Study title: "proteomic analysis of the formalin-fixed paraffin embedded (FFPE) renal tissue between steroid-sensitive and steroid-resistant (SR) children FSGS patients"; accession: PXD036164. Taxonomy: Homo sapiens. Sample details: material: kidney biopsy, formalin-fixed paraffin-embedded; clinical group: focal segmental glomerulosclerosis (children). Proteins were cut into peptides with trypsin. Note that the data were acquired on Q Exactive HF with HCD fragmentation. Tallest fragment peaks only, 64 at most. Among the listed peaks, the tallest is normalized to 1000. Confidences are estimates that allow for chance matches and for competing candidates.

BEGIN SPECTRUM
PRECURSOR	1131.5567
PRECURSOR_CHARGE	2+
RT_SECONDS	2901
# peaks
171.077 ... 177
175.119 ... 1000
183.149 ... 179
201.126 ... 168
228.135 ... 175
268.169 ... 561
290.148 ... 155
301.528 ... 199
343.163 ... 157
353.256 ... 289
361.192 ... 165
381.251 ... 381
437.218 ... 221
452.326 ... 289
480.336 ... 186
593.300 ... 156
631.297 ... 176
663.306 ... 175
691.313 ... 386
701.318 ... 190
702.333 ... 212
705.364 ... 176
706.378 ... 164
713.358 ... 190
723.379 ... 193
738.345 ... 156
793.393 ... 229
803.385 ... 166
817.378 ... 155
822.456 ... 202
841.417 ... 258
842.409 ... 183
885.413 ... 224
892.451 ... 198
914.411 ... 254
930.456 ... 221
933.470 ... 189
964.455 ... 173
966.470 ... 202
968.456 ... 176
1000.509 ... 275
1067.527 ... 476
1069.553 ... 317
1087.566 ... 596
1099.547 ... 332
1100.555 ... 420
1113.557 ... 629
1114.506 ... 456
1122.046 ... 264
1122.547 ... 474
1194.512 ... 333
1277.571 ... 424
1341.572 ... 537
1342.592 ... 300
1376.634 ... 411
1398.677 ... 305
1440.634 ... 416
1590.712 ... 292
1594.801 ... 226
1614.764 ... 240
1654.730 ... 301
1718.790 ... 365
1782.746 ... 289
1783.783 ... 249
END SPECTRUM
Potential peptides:
1. GPLLVQDVVFTDEM(ox)AH(cam)FDR [90%]
Modified residues: oxidation on M14 and carbamidomethylation on H16
Elemental formula: C100H152N26O32S
Theoretical neutral mass: 2261.0787 Da
Precursor error: +8.9 ppm
Matched intensity: 38%
Backbone bonds with an ion: 11 of 18
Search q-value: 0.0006
Precursor neutral mass: 2261.099 Da
Ions assigned:
| m/z | ion |
|---|---|
| 175.12 | y1 |
| 268.17 | b3 |
| 290.15 | y2 |
| 343.16 | int VQD |
| 353.26 | a4 |
| 381.25 | b4 |
| 437.22 | y3 |
| 631.30 | y4 |
| 702.33 | y5 |
| 706.38 | b7-NH3 |
| 914.41 | y7-CH4SO |
| 1099.55 | parent-CH4SO²⁺ |
| 1122.55 | parent-H2O²⁺ |
| 1194.51 | y9 |
| 1341.57 | y10 |
| 1376.63 | y11-CH4SO |
| 1440.63 | y11 |
| 1614.76 | b15-NH3 |
| 1654.73 | y13 |
| 1718.79 | y14-CH4SO |